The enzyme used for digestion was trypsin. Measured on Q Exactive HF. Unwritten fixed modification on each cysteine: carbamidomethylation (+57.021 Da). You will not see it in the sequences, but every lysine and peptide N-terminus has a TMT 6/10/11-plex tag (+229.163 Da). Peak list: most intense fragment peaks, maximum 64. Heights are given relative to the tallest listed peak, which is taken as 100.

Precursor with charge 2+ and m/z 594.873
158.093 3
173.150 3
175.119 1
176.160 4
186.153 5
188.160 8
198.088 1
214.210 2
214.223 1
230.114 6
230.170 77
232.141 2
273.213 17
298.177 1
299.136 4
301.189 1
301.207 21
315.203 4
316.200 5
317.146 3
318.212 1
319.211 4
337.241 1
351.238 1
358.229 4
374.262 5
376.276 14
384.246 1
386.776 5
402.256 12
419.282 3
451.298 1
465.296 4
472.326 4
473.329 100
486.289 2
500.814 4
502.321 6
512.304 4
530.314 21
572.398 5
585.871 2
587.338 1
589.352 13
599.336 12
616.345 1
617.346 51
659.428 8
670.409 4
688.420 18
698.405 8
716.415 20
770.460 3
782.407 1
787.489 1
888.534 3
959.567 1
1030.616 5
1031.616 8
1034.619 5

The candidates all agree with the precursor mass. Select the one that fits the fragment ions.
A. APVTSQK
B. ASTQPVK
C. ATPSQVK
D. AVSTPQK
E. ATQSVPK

The answer is E, ATQSVPK.

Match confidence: 0.99
What each peak is: 230.114 int. TQ, 230.170 tag ion, 273.213 a1, 299.136 int. TQS-H2O, 301.207 b1, 317.146 int. TQS, 374.262 a2, 376.276 y1, 384.246 b2-H2O, 402.256 b2, 473.329 y2, 502.321 a3, 512.304 b3-H2O, 530.314 b3, 572.398 y3, 585.871 precursor-H2O(2+), 589.352 a4, 599.336 b4-H2O, 617.346 b4, 659.428 y4, 688.420 a5, 698.405 b5-H2O, 716.415 b5, 770.460 y5-NH3, 787.489 y5, 888.534 y6